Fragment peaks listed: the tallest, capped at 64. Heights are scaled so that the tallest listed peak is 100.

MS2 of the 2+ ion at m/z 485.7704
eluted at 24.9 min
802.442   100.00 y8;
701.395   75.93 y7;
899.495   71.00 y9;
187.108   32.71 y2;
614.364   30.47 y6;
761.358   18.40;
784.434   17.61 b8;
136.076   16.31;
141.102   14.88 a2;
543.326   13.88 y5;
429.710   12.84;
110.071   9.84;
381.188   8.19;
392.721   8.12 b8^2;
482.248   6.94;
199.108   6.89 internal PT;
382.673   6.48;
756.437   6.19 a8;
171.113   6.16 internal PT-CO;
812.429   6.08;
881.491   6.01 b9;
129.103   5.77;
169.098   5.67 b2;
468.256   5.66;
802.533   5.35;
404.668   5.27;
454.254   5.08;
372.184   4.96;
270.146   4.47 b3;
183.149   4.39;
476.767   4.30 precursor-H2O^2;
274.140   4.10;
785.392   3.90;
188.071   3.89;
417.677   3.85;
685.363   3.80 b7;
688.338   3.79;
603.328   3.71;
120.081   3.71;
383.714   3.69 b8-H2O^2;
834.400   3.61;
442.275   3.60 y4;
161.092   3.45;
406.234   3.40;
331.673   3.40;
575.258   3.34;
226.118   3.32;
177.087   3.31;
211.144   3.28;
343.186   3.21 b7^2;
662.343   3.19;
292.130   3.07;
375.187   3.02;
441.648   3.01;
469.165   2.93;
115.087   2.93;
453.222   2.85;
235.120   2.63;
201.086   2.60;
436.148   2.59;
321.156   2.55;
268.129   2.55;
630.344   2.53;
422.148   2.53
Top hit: APTSATRVPA
Confidence in the match: firm, 99%
Formula: C41H71N13O14; Intensity explained: 66%; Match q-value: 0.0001; From protein: Eukaryotic translation initiation factor 2-alpha kinase 3 (EIF2AK3, Q9NZJ5); Location: 52-61; Protein's organism: Homo sapiens; Observed mass: 969.526 Da; Stretches of unproven order: none

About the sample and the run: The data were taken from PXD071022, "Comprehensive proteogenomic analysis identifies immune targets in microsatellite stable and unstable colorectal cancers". Species of origin: Homo sapiens. Experimental condition: material: primary tumor tissue (colon); clinical group: colorectal adenocarcinoma; extract: HLA class I peptides (W6/32 immunoprecipitation). The workflow contained no protease digestion step. Spectrometer: Orbitrap Ascend.